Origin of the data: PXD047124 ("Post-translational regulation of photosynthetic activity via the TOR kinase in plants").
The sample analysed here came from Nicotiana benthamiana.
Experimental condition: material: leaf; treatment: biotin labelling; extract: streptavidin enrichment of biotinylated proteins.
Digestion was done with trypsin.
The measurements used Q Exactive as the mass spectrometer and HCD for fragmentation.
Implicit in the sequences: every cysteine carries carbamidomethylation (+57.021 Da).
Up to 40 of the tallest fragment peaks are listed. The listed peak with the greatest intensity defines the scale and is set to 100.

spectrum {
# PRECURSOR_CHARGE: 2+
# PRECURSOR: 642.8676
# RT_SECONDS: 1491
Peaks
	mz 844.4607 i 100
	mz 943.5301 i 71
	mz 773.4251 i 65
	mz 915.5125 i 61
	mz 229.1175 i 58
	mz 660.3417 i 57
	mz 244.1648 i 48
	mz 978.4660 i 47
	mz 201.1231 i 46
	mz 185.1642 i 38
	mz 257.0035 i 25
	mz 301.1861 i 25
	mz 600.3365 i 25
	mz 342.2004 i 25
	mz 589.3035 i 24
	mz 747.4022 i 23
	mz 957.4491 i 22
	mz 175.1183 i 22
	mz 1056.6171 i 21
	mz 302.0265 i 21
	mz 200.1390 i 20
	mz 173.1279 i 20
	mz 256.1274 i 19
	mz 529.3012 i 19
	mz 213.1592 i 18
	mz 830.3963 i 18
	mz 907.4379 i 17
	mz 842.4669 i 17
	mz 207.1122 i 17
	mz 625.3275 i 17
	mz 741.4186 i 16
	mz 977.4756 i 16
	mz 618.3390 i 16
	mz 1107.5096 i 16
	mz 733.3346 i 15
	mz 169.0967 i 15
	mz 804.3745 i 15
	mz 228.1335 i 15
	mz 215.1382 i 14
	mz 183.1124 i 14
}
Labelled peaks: y1 +R at 175.1183; y5 at 589.3035; y6 +A at 660.3417; y7 +L at 773.4251; y8 +A at 844.4607; y9 +V at 943.5301; y10 +I at 1056.6171; b2 +EV at 229.1175; b3 +I at 342.2004; a2 at 201.1231; int. VI-CO at 185.1642; int. VI at 213.1592
Proposed sequence: EVIVALANSNVR (98%)
Chemical formula: C55H97N17O18 | Theoretical neutral mass: 1283.7197 Da | Intensity explained: 47% | Backbone bonds with an ion: 7 of 11 | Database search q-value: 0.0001 | Precursor neutral mass: 1283.721 Da | Residues whose order the peaks leave open: E1-V2, N8-V11